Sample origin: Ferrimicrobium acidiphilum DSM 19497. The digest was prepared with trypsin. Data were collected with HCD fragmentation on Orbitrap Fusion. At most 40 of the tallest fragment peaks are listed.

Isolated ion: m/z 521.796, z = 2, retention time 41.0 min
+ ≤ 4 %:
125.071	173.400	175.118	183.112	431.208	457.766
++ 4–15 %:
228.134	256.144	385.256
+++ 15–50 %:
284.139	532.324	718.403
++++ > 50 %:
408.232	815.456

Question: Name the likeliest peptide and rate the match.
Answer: AGVPWFPLR
Chance of being right: 99%
Competing matches: none

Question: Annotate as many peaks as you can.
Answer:
y1+: 175.118
y3+: 385.256
y4+: 532.324
y5+: 718.403
y6+: 815.456
y6++: 408.232
y7++: 457.766
b3+: 228.134
int PW-CO: 256.144
int PW: 284.139
int PWF: 431.208

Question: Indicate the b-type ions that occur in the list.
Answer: b3.

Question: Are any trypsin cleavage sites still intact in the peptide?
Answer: No missed cleavages.